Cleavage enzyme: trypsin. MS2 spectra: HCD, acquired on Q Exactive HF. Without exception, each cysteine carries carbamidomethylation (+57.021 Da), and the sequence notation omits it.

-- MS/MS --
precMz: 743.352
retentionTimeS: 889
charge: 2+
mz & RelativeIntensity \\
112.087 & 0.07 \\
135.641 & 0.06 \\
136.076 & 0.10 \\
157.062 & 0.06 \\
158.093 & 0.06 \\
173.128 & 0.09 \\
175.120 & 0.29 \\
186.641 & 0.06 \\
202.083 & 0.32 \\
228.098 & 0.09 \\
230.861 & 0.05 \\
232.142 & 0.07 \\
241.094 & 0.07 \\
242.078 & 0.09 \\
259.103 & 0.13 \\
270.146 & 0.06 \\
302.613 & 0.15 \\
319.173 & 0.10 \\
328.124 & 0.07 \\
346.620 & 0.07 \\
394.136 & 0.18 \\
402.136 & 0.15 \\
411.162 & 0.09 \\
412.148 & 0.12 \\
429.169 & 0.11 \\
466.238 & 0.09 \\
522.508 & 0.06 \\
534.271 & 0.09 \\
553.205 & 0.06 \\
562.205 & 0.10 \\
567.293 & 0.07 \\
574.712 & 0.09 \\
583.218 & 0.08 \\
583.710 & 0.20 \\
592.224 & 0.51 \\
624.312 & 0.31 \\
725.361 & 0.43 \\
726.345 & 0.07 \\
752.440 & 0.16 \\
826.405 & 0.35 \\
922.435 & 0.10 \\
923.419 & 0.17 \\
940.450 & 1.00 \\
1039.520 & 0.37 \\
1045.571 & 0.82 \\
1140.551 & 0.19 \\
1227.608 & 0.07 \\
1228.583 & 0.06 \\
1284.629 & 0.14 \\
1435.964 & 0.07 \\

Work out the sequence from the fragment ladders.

The precursor's neutral mass is 1484.689 Da, given m/z 743.352 and charge 2+.

With water plus a proton (19.018) as the starting point, the y ladder from the C-terminus reads:
y1 175.120: +156.102 = R
y2 232.142: +57.022 = G
y3 319.173: +87.031 = S
y4 466.238: +147.065 = F
y5 567.293: +101.055 = T
y6 624.312: +57.019 = G
y7 725.361: +101.049 = T
y8 826.405: +101.044 = T
y9 940.450: +114.045 = N
y10 1039.520: +99.070 = V
y11 1140.551: +101.031 = T
Interval from the last y ion to the full peptide (MH+): 345.15 = a gap (residues unknown)

We read the b series from the N-terminus, starting from a proton (1.007):
b2 202.083: +201.076 = a gap consistent with N + S
b3 259.103: +57.020 = G

Given the precursor mass, the b ion at 259.103 and the y ion at 1140.551 break bonds that are 87.05 apart: S

These steps get as far as {201.076}GSTVNTTGTFSGR, leaving the gaps open.

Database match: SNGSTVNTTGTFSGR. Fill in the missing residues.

Gap 201.076 -> SN (201.075)
Its calculated mass is 1484.686 Da, and the precursor gives 1484.689.

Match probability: 99%
Peak assignments:
- 112.087: Imm-R-NH3
- 158.093: y1-NH3+
- 175.120: y1+
- 202.083: b2+
- 232.142: y2+
- 241.094: b3-H2O+
- 242.078: b3-NH3+
- 259.103: b3+
- 319.173: y3+
- 328.124: b4-H2O+
- 429.169: b5-H2O+
- 466.238: y4+
- 567.293: y5+
- 624.312: y6+
- 725.361: y7+
- 826.405: y8+
- 922.435: y9-H2O+
- 923.419: y9-NH3+
- 940.450: y9+
- 1039.520: y10+
- 1140.551: y11+
- 1227.608: y12+
- 1284.629: y13+